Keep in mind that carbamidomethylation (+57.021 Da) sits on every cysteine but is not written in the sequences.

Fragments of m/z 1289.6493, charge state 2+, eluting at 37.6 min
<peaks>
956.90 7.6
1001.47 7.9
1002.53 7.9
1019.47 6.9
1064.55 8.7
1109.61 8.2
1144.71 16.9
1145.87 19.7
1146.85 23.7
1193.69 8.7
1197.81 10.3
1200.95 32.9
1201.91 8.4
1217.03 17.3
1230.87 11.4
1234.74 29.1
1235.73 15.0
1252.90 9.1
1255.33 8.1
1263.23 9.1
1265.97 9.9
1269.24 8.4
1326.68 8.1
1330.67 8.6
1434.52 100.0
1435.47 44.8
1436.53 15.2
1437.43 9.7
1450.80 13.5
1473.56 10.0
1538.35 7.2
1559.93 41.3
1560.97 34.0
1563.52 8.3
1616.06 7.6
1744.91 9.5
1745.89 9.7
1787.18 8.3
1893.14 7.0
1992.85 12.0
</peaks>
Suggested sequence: LASENATFGQPEVGLGITAGFGGTQR (60%)
Fragment annotation: 1001.47 -> b10-18, 1002.53 -> b10-17, 1019.47 -> b10, 1064.55 -> y11, 1197.81 -> y24(2+), 1234.74 -> y13, 1235.73 -> y13 isotope, 1326.68 -> b13-18, 1559.93 -> y16, 1560.97 -> y16 isotope, 1744.91 -> y18, 1745.89 -> y18 isotope, 1992.85 -> y20

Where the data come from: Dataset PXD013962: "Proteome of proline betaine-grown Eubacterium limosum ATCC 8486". This one is from Eubacterium limosum. Sample conditions: strain: ATCC 8486; material: cells; medium: defined medium with 50 mM proline betaine; treatment: growth substrate proline betaine. The protease here was trypsin. The experiment used Orbitrap Fusion as its mass spectrometer. Fragment masses are of low resolution, good to about 0.5 m/z.